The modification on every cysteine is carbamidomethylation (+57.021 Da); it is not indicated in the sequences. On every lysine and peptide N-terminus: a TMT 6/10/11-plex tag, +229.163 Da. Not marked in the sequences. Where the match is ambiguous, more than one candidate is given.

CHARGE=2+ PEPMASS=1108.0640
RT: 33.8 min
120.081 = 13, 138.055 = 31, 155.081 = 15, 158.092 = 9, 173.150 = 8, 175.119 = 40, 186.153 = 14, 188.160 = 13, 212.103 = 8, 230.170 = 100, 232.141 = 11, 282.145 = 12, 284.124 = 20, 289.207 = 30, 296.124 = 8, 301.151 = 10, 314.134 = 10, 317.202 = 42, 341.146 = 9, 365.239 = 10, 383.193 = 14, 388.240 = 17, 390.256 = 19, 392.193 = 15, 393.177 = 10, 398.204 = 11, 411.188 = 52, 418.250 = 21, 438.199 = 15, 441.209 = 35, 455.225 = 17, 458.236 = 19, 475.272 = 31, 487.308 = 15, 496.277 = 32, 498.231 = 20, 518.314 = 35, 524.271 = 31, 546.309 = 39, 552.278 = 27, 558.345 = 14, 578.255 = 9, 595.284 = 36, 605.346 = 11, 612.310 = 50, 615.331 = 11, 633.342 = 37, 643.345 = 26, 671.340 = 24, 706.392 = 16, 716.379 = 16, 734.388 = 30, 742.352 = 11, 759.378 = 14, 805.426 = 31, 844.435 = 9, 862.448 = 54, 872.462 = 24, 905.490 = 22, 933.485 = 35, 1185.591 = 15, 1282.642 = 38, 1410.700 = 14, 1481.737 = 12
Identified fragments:
y1 175.119
y4 458.236
y6 612.310
y7 759.378
y8 872.462
y11 1185.591
y12 1282.642
y14 1410.700
y15 1481.737
b1 317.202
b2 418.250
b3 475.272
b4 546.309
b5 633.342
b6 734.388
b7 805.426
b8 862.448
b9 933.485
y1-NH3 158.092
y4-NH3 441.209
y5-NH3 498.231
y6-NH3 595.284
y7-NH3 742.352
b5-H2O 615.331
b6-H2O 716.379
b8-H2O 844.435
a1 289.207
a2 390.256
a4 518.314
a5 605.346
a6 706.392
a9 905.490
internal-PG 155.081
internal-GPG 212.103
internal-PPS 282.145
internal-PGE 284.124
internal-PSE-H2O 296.124
internal-TAGA 301.151
internal-PSE 314.134
internal-GPGE 341.146
internal-PPSE 411.188
internal-PGPGE 438.199
internal-PPSEL 524.271
internal-PPSELF 671.340
immonium F 120.081
cleaved tag 230.170
Suggested sequence: STGASTAGAPPSELFPGPGER (confidence 0.99)
Modified residues: only the fixed ones
Molecular formula: C93[13C]4H152N25[15N]O33
Precursor mass error: +0.7 ppm
Bonds covered: 15 of 20
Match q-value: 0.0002
Precursor neutral mass: 2214.113 Da

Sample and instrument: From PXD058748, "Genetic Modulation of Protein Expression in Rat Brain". The specimen is from Rattus norvegicus. Recorded for this sample: material: whole brain. The proteins were cleaved with trypsin. Run on Orbitrap Fusion, fragmented with HCD.